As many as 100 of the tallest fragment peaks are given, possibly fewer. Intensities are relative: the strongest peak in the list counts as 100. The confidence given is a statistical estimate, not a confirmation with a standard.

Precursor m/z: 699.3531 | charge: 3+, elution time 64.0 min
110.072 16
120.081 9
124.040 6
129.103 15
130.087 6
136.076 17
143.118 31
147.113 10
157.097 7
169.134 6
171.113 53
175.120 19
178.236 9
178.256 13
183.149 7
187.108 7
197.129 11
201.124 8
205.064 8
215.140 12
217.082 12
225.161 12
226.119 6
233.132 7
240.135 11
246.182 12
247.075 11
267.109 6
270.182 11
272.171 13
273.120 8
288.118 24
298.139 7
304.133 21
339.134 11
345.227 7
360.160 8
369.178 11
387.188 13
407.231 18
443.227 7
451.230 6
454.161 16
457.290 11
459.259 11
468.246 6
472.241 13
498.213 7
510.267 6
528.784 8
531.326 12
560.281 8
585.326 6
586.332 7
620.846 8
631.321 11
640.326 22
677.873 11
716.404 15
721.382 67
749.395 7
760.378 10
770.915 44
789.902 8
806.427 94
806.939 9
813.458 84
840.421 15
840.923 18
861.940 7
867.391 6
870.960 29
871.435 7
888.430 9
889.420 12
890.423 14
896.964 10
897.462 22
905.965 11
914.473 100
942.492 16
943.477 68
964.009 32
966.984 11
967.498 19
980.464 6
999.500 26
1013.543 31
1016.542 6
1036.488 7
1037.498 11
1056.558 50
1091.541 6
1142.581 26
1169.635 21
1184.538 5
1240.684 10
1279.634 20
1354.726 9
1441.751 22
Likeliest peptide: VGM[Oxidation]LTDALHEAEPGQSVGIR
Reliability: confident
Modified residues: oxidation on M3; Formula: C88H146N26O31S; Calculated monoisotopic mass: 2095.0368 Da; Backbone bonds with an ion: 13 of 19; Precursor neutral mass: 2095.037 Da
Annotation:
- y(8)+, 813.458
- y(10)+, 1013.543
- y(11)+, 1142.581
- int TDA, 288.118
- y(12)++, 640.326
- b(3)+, 304.133
- y(12)+, 1279.634
- y(1)+, 175.120
- y(16)++ isotope, 840.923
- y(8)++, 407.231
- y(9)+, 942.492
- Imm-H, 110.072
- y(16)++, 840.421
- y(7)+, 716.404
- a(2)+, 129.103
- y(5)+, 531.326
- b(3)-CH4SO+, 240.135
- y(12)-H2O++, 631.321
- y(17)++, 896.964
- y(15)++, 789.902
- int GQS, 273.120
- int AEP, 298.139
- y(3)+, 345.227
- b(2)+, 157.097
- int ALHE, 451.230
Probably co-isolated: VAVSEAVSNAIIHGYEGKPR, charge 3, m/z 699.71; its peaks: b(2)+ 171.113, b(3)+ 270.182, y(2)+ 272.171, y(4)+ 457.290, y(5)+ 586.332, y(6)+ 749.395, y(8)+ 943.477, y(9)+ 1056.558, y(11)+ 1240.684, y(12)+ 1354.726, y(13)+ 1441.751

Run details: The sample material stems from Moorella thermoacetica ATCC 39073. The sample: strain: ATCC 39073. Digestion of the proteins employed trypsin. Tandem mass spectra were obtained on Orbitrap Fusion Lumos by means of HCD fragmentation.